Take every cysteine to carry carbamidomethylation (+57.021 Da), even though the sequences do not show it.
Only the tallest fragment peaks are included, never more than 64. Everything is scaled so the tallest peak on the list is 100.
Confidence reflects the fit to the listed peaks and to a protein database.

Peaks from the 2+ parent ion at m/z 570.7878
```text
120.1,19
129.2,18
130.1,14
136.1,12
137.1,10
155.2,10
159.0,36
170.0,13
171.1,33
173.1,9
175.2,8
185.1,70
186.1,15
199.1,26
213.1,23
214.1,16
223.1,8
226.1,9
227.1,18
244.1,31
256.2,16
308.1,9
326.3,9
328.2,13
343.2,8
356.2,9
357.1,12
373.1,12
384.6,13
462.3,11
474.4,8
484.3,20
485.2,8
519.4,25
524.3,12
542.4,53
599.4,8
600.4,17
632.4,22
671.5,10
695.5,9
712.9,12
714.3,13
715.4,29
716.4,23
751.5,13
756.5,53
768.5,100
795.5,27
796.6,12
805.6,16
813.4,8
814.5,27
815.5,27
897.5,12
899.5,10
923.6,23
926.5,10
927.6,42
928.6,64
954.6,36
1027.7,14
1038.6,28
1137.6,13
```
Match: WGEPEPFLR[Label:13C(6)15N(4)], 99%
PTMs: a heavy SILAC label on R9; Chemical formula: C48[13C]6H75N9[15N]4O14; Monoisotopic mass: 1139.5639 Da; Backbone bonds with an ion: 6 of 8; Protein's organism: Homo sapiens; Measured neutral mass: 1139.561 Da; Order not fixed by the main ion series: P6-L8
What each peak is: {"y1": 185.1, "y4": 542.4, "y5": 671.5, "y6": 768.5, "y7": 897.5, "y8": 954.6, "b2": 244.1, "b3": 373.1, "b2-H2O": 226.1, "Imm-F": 120.1}

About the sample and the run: The origin of the sample is Homo sapiens. Conditions of this sample: strain: HEK293 Flp-In T-REx; material: whole cell lysate; medium: SILAC DMEM high glucose with 10% dialyzed FBS; time: 72 h after siRNA transfection; silac mix: TRABD siRNA versus non-targeting siRNA. Proteolytic enzyme: trypsin. Note that the data were acquired on Orbitrap Ascend with HCD fragmentation. Fragment masses are of low resolution, good to about 0.5 m/z.